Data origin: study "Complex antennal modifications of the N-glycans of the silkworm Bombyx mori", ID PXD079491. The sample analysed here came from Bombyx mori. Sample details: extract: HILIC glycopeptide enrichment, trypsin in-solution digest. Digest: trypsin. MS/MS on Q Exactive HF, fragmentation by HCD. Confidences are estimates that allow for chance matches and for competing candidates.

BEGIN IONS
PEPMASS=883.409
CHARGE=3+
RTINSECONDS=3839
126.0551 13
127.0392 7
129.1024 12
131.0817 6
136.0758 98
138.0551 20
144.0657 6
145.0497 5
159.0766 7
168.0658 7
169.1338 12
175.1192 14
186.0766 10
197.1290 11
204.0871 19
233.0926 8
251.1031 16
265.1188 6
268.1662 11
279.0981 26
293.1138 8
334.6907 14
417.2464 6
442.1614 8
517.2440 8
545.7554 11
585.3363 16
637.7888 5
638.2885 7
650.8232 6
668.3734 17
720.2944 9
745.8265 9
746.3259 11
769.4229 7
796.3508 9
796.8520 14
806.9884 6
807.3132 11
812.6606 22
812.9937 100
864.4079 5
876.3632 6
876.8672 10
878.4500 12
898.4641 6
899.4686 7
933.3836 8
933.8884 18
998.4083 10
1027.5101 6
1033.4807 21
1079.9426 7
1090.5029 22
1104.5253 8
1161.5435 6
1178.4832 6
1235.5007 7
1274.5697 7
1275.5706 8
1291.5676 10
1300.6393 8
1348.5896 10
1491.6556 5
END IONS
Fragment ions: 131.08 [y2++ +NK], 1033.48 [y9], 517.24 [y9++], 1104.53 [y10 +A], 1300.64 [y12 +PV], 650.82 [y12++], 159.08 [b2 +SA], 1235.50 [b12], 1348.59 [b13 +I], 129.10 [y1-H2O]
Top candidate: SADD[Carbamidomethyl]SATTAKDDIPVAPETSDDKNK
Confidence: 5%
Runners-up: SADDSATTAKD[Carbamidomethyl]DIPVAPETSDDKNK, probability 5%; SADDSATTAKDD[Carbamidomethyl]IPVAPETSDDKNK, probability 5%; SAD[Carbamidomethyl]DSATTAKDDIPVAPETSDDKNK, probability 5%
Observed mass: 2647.205 Da